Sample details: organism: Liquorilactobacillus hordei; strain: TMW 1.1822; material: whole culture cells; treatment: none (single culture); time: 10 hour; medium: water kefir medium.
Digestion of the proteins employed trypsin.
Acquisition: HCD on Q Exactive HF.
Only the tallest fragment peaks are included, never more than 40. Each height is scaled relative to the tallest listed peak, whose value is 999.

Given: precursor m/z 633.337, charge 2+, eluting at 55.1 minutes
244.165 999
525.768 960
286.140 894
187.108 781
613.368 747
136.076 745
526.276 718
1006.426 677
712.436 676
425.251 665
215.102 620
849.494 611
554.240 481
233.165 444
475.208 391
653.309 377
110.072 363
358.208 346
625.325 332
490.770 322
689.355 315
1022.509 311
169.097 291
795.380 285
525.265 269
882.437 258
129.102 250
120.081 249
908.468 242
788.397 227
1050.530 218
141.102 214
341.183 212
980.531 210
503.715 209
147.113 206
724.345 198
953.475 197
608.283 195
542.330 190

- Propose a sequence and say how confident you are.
  - DVAMHVAAINPK (99%)

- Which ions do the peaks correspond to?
  y1 = 147.113; y2 = 244.165; y3 = 358.208; y5 = 542.330; y6 = 613.368; y7 = 712.436; y8 = 849.494; y8²⁺ = 425.251; y9 = 980.531; y9²⁺ = 490.770; b2 = 215.102; b3 = 286.140; b5 = 554.240; b6 = 653.309; b7 = 724.345; b8 = 795.380; b9 = 908.468; b10 = 1022.509; y1-H2O = 129.102; y3-NH3 = 341.183; a2 = 187.108; H immonium = 110.072

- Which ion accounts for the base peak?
  m/z 244.165, ion y2, the last 2 residues (PK), charge 1+.

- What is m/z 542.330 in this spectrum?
  The peak at m/z 542.330 comes from y5, that is, the last 5 residues (AINPK), charge 1+.

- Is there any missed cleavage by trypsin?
  No.